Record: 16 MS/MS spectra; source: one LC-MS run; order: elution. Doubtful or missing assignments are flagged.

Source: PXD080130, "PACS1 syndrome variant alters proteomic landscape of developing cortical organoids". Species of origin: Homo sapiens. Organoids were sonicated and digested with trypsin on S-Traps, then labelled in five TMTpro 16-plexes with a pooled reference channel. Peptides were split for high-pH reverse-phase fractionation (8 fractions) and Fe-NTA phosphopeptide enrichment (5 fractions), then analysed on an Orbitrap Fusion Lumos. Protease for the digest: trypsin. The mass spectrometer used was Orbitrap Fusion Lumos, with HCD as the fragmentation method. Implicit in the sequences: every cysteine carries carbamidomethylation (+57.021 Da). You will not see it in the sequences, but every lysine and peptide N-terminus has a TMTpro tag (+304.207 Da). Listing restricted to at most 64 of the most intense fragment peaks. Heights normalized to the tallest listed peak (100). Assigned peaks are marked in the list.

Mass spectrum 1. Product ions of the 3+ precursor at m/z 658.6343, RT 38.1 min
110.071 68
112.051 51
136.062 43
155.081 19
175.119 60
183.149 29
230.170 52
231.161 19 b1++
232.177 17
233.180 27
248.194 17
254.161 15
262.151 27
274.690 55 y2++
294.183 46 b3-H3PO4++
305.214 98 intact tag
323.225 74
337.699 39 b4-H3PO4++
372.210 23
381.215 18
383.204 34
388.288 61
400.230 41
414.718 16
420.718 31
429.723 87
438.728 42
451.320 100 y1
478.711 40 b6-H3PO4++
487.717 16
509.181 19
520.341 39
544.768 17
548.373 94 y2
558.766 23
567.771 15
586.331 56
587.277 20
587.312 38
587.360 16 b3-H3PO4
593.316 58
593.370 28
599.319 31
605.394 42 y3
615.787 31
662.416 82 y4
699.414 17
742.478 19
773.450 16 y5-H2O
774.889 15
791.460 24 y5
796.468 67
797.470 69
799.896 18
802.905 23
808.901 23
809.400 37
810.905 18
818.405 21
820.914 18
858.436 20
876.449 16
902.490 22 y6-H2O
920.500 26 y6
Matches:
1. RGS[Phospho]SS[Phospho]DEEGGPK: 85%
2. RGSS[Phospho]S[Phospho]DEEGGPK: 5%
3. RGS[Phospho]S[Phospho]SDEEGGPK: 5%
Matched intensity: 31%
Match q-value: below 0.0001
Order not shown by the fragments: G2-D6

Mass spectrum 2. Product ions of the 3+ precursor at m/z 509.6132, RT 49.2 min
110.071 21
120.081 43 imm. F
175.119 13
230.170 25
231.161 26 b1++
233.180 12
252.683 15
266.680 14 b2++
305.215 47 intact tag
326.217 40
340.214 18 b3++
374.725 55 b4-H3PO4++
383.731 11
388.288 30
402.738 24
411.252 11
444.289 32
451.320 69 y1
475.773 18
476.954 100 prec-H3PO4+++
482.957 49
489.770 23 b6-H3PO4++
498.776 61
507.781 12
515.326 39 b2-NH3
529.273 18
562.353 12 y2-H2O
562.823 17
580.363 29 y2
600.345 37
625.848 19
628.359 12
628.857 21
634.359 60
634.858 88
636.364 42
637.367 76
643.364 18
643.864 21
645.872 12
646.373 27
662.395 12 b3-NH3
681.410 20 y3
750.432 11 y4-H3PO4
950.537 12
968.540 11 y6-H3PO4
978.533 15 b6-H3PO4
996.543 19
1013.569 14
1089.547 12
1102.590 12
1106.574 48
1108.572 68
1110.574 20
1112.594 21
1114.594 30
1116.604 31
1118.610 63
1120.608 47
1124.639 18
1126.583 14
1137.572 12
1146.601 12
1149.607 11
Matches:
1. RAFS[Phospho]TEK: 99%
Matched intensity: 29%
Order not shown by the fragments: none

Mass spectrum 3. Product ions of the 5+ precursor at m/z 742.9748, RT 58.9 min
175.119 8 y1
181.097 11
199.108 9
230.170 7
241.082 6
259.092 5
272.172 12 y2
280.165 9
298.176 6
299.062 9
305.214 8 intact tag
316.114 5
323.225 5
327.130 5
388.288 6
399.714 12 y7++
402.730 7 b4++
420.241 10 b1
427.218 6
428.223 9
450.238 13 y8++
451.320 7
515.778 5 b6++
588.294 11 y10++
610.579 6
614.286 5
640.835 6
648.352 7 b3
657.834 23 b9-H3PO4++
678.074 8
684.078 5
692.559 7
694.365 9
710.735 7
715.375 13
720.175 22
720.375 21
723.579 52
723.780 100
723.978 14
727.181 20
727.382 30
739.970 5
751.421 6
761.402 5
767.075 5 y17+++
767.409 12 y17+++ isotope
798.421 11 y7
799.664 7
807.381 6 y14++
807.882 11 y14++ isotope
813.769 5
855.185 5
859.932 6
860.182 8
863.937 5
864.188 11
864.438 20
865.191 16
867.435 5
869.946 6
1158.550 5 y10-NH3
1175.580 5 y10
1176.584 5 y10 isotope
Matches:
1. DLDRPESQS[Phospho]PKRPPEDFETPSGERPR: 70%
2. DLDRPES[Phospho]QSPKRPPEDFETPSGERPR: 15%

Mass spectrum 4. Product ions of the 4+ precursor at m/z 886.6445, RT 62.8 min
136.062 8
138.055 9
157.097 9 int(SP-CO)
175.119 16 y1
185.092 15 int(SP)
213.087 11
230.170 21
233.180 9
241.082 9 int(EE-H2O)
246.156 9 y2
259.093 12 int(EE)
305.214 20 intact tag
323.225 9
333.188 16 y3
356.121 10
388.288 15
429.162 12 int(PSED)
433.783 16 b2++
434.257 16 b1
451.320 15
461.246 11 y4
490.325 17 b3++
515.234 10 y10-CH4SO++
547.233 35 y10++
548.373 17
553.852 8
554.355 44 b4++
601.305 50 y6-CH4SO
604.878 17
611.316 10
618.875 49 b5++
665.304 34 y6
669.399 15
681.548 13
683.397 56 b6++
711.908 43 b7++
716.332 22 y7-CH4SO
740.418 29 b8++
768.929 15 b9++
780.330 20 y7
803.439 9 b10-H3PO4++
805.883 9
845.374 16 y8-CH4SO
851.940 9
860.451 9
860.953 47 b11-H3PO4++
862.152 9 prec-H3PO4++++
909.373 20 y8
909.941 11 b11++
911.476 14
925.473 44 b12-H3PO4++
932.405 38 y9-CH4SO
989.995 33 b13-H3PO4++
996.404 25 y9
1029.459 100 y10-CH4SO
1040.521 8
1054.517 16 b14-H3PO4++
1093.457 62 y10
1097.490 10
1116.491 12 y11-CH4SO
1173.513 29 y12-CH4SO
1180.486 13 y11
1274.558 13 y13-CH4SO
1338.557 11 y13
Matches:
1. EKLQEEGGGS[Phospho]DEEETGSPSEDGM[Oxidation]QSAR: 99%
Matched intensity: 82%
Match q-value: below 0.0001
Order not shown by the fragments: S10-D11, T15-G16, G22-M23

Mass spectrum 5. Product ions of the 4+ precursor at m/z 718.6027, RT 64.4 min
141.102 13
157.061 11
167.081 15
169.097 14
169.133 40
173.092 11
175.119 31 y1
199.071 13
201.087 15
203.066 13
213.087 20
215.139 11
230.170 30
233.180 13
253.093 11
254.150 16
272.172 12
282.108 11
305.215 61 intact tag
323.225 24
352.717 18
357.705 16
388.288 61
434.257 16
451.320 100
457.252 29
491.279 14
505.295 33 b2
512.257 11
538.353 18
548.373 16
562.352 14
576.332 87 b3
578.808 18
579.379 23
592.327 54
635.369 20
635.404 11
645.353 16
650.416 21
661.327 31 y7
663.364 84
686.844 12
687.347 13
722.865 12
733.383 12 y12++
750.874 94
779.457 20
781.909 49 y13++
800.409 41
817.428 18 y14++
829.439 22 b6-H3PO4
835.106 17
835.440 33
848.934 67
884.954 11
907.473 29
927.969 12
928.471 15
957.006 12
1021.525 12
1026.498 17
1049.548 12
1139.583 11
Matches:
1. AEAPSS[Phospho]PDVAPAGKEDSPSASGR: 65%
2. AEAPS[Phospho]SPDVAPAGKEDSPSASGR: 20%

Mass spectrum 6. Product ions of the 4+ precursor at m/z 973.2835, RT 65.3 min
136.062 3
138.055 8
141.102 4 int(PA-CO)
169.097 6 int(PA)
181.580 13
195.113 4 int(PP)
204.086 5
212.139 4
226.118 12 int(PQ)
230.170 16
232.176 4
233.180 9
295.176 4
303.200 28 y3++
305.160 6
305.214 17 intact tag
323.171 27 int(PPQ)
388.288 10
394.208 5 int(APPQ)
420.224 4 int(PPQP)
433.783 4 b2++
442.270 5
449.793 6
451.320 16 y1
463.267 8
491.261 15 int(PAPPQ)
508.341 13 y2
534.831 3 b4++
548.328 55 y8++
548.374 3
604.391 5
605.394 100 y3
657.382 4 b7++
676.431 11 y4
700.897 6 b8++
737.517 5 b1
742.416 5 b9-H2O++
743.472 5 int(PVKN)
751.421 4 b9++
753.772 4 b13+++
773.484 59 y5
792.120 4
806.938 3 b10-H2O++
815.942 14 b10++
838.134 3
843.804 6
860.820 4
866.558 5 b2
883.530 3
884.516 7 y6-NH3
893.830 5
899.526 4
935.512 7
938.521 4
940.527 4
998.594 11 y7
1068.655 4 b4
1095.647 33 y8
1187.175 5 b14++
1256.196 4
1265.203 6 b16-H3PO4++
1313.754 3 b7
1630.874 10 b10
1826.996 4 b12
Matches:
1. KETTSGTSTEPVKNSS[Phospho]PAPPQPAPGK: 80%
2. KETTSGTSTEPVKNS[Phospho]SPAPPQPAPGK: 15%

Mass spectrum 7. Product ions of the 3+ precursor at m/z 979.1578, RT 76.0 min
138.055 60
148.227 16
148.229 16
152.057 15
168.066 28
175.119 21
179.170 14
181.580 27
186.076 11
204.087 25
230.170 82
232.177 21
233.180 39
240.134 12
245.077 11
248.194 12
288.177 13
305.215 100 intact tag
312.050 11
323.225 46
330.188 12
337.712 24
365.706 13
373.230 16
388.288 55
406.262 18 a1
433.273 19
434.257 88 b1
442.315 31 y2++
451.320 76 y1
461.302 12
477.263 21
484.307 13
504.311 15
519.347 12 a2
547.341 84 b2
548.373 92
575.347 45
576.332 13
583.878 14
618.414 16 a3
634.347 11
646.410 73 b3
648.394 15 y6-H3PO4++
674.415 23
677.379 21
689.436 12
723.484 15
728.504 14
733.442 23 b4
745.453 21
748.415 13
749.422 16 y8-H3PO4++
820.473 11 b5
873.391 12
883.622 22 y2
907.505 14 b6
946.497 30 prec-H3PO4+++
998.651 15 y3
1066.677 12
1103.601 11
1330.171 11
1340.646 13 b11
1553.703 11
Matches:
1. ELVSSSSSGSDSDS[Phospho]EVDKK: 95%
Matched intensity: 39%
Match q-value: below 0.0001
Order not shown by the fragments: S7-D11, S12-V16

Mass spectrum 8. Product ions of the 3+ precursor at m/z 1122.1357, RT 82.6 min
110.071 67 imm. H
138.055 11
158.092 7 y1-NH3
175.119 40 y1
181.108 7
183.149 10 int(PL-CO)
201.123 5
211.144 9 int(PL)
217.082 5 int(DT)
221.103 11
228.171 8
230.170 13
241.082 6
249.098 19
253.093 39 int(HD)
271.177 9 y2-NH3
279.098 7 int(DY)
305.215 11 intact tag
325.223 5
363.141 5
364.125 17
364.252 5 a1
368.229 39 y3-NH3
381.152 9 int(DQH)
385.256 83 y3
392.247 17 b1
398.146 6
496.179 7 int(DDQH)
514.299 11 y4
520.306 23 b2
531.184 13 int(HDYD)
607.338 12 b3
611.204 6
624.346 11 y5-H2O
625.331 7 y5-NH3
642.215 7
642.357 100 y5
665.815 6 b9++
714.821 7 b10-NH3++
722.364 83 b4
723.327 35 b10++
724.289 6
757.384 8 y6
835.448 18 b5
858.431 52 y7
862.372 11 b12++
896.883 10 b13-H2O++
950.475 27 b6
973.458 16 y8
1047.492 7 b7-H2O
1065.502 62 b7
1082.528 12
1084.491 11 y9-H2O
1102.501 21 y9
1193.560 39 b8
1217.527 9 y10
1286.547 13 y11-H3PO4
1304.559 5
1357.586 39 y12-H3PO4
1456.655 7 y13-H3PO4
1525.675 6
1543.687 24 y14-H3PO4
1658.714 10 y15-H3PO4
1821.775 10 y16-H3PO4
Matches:
1. SQSDLDDQHDYDSVAS[Phospho]DEDTDQEPLR: 90%
2. SQSDLDDQHDYDS[Phospho]VASDEDTDQEPLR: 10%
Matched intensity: 87%
Order not shown by the fragments: Y11-D12, S13-S16, P24-L25

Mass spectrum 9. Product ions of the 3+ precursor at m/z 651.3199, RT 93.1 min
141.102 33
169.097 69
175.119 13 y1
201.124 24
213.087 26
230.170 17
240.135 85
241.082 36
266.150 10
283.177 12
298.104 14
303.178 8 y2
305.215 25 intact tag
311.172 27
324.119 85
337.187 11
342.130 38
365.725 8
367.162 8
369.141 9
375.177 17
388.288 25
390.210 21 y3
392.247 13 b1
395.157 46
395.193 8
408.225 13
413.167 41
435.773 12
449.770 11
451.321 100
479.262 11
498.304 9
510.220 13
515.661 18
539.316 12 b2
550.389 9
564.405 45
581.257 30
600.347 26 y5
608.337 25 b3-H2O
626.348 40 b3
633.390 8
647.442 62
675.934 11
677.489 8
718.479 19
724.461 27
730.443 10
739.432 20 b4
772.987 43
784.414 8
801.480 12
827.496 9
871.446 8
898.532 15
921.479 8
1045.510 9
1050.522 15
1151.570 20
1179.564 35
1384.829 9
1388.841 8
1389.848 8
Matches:
1. SFSLASSSNS[Phospho]PISQR: 60%
2. SFSLAS[Phospho]SSNSPISQR: 10%
3. SFSLASS[Phospho]SNSPISQR: 10%
4. SFSLASSS[Phospho]NSPISQR: 10%

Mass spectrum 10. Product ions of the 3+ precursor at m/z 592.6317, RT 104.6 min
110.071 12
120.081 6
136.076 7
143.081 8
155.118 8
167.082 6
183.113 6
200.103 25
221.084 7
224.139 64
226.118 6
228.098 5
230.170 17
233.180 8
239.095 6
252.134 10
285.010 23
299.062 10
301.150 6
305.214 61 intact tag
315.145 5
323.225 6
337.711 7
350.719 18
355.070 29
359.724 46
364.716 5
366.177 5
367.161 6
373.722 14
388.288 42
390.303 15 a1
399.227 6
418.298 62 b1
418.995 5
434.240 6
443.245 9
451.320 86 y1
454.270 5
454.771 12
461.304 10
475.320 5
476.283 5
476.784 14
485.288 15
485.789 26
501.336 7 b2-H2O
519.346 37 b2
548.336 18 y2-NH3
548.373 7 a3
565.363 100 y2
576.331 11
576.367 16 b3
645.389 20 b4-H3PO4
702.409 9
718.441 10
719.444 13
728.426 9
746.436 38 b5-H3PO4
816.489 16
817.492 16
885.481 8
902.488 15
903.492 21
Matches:
1. LTGS[Phospho]TSS[Phospho]LNK: 50%
2. LTGS[Phospho]TS[Phospho]SLNK: 20%
3. LTGST[Phospho]SS[Phospho]LNK: 15%
4. LTGST[Phospho]S[Phospho]SLNK: 5%

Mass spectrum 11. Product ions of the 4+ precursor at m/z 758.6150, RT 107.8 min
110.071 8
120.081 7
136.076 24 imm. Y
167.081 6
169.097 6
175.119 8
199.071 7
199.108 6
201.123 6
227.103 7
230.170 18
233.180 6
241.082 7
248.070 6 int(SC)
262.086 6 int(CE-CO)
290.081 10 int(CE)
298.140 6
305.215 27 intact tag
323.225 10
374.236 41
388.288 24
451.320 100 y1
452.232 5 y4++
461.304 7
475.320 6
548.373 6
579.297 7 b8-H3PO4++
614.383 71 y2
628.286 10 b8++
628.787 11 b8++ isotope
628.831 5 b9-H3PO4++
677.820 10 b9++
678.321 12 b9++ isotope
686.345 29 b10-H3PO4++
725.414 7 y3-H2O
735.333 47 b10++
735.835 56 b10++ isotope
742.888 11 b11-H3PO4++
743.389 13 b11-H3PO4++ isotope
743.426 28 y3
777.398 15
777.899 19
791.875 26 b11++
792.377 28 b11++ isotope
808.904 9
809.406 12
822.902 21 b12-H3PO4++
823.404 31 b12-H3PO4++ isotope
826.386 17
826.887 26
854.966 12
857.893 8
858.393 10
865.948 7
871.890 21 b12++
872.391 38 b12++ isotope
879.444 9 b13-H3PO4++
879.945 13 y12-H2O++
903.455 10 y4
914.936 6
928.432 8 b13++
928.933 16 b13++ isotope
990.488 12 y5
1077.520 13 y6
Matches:
1. S[Phospho]PSEARQDVDLCLVSSCEYK: 98%
Matched intensity: 69%
Order not shown by the fragments: S1-D8

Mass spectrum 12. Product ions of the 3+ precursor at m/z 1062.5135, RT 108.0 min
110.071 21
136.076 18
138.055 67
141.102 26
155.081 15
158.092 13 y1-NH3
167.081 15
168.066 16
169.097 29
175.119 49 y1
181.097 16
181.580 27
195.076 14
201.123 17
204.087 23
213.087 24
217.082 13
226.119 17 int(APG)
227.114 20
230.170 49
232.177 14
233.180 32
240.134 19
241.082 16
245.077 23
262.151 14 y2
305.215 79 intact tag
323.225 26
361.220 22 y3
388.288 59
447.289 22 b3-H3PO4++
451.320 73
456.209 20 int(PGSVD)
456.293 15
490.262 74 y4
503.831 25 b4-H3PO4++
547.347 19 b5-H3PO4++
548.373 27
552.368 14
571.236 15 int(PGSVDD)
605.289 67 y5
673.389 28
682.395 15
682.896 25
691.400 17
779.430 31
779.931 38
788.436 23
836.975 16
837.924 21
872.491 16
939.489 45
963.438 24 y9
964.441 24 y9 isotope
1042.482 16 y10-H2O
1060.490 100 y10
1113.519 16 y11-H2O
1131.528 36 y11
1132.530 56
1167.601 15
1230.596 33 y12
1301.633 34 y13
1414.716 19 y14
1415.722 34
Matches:
1. S[Phospho]KSISSS[Phospho]NPDLAVAPGSVDDEVSR: 30%
2. SKS[Phospho]ISSS[Phospho]NPDLAVAPGSVDDEVSR: 20%
3. S[Phospho]KSISS[Phospho]SNPDLAVAPGSVDDEVSR: 20%
4. SKS[Phospho]ISS[Phospho]SNPDLAVAPGSVDDEVSR: 15%

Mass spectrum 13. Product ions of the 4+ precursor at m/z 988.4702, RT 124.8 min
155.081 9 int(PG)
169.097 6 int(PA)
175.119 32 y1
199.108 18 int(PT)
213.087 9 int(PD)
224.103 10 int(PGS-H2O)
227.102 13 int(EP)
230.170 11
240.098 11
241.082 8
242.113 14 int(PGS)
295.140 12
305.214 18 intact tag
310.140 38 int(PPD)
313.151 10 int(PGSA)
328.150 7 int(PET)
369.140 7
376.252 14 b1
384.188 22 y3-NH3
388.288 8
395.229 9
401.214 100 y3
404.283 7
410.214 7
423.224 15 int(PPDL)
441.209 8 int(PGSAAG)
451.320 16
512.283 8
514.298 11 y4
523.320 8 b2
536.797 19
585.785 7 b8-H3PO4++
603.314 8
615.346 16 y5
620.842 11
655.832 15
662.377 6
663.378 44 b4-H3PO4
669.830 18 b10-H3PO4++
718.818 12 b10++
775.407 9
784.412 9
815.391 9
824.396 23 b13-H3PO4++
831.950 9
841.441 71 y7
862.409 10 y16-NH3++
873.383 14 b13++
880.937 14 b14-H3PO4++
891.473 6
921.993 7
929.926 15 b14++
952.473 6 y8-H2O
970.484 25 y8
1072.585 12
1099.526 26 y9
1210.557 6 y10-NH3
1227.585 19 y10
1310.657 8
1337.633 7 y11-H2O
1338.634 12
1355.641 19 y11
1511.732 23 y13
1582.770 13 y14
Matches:
1. AFAS[Phospho]PRSS[Phospho]PAPPDLPTPGSAAGVQQEEPETIPER: 80%
2. AFAS[Phospho]PRS[Phospho]SPAPPDLPTPGSAAGVQQEEPETIPER: 15%

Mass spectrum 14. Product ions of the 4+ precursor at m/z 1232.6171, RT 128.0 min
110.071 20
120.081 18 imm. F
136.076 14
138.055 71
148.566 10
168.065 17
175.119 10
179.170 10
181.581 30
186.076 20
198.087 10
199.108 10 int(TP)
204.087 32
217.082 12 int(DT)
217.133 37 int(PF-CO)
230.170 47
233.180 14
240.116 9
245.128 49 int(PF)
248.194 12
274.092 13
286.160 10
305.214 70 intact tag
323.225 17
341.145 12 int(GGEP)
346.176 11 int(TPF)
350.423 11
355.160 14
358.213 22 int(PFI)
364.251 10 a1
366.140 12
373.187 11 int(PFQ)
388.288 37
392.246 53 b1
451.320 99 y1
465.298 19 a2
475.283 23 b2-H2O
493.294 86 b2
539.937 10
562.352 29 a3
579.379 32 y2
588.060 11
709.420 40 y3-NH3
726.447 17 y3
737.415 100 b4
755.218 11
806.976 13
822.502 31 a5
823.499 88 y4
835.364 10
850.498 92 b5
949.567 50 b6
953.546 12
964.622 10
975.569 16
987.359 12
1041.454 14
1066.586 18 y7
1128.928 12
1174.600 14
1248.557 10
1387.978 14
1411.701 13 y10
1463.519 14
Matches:
1. STPFIVPSS[Phospho]PTEQEGRQDKPMDTSVLSEEGGEPFQK: 60%
2. STPFIVPS[Phospho]SPTEQEGRQDKPMDTSVLSEEGGEPFQK: 10%
3. STPFIVPSSPTEQEGRQDKPMDTS[Phospho]VLSEEGGEPFQK: 5%
4. STPFIVPSSPT[Phospho]EQEGRQDKPMDTSVLSEEGGEPFQK: 5%

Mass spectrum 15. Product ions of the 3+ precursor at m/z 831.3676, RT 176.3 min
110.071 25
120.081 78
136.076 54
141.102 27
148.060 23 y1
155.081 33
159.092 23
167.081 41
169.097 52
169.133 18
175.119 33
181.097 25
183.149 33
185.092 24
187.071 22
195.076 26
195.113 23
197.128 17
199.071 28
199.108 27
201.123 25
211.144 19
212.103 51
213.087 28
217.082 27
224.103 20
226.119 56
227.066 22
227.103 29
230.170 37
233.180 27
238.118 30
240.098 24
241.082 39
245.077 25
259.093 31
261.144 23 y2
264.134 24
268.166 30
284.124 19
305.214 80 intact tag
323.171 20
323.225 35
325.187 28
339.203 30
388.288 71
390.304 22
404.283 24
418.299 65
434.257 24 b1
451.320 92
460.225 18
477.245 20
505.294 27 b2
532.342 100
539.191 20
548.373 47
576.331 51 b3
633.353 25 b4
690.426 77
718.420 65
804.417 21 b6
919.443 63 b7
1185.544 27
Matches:
1. EAAGGNDS[Phospho]SGATS[Phospho]PINPAVALE: 30%
2. EAAGGNDSS[Phospho]GATS[Phospho]PINPAVALE: 30%
3. EAAGGNDS[Phospho]S[Phospho]GATSPINPAVALE: 15%

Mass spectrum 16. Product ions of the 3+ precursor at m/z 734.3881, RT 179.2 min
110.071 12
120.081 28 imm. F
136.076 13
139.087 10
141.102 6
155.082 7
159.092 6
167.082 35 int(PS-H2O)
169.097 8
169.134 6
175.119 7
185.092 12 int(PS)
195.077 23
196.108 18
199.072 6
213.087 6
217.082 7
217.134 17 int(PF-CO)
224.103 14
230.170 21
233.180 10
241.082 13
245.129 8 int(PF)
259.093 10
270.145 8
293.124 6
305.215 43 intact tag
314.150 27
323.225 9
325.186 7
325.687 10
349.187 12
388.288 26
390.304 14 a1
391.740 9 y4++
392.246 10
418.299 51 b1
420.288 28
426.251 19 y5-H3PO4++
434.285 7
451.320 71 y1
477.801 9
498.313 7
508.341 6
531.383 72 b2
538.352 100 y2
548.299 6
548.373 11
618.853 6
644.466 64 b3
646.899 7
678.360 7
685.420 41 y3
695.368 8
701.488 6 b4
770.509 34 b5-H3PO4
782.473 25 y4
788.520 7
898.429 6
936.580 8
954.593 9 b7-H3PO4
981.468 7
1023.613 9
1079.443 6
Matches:
1. LLLGS[Phospho]PSSLS[Phospho]PFSK: 80%
2. LLLGSPS[Phospho]SLS[Phospho]PFSK: 15%